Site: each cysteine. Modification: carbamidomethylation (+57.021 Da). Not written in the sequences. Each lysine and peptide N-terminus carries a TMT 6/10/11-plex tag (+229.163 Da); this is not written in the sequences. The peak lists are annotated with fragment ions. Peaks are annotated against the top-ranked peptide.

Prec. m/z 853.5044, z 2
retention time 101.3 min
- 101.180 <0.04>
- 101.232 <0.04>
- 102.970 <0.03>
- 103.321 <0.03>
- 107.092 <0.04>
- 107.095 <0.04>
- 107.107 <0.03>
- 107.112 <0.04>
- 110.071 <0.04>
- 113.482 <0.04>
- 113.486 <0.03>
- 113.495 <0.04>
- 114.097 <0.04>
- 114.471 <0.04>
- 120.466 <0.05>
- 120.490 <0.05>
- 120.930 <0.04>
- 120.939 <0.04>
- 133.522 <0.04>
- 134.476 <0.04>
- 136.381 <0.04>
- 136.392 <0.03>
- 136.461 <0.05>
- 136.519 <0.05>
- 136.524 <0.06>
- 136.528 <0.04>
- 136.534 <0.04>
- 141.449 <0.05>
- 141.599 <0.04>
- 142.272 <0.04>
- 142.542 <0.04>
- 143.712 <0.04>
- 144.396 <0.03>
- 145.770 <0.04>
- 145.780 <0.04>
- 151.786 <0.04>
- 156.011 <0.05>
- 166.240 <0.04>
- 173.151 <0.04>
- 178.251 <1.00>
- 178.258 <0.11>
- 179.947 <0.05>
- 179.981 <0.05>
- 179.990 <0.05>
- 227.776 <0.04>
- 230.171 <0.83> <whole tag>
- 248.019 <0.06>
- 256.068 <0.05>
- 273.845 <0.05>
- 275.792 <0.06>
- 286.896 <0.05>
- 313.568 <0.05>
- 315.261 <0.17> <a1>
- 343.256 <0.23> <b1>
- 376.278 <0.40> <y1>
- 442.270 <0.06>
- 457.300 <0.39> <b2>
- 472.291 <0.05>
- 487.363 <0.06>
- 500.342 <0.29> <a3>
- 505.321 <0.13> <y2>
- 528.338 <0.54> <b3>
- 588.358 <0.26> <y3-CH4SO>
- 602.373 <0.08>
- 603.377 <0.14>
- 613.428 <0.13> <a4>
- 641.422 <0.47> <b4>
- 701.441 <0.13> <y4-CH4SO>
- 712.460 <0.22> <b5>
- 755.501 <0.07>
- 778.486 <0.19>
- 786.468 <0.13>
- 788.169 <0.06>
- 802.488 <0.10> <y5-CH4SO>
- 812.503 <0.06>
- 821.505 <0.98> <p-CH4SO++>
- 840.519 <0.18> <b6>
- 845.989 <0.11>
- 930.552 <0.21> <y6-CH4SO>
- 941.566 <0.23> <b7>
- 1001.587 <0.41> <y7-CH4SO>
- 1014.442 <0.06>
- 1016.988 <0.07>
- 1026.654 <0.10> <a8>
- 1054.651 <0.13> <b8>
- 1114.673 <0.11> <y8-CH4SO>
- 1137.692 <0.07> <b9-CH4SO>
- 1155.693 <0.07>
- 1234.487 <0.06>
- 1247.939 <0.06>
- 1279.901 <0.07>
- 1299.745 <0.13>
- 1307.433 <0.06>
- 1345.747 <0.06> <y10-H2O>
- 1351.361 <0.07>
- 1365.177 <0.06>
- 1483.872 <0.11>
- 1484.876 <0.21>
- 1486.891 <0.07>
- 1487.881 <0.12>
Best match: LNAIAQTLM(ox)EK (firm)
Precursor mass error: +5.4 ppm | Cleavages seen: 10 of 10 | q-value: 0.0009 | Protein match: ATP-dependent zinc metalloprotease FtsH (ftsH, B8FZD0) | Residues whose order the peaks leave open: none

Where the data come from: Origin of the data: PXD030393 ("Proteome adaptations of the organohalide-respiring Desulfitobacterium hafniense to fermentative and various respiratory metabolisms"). The sample material stems from Desulfitobacterium hafniense DCB-2. Sample conditions: strain: DCB-2; material: cells; extract: OFF-Gel peptide fraction; fraction: 05. The protein sample was treated with trypsin for digestion. The instrument in this experiment was Orbitrap Fusion Lumos; ions were fragmented by HCD.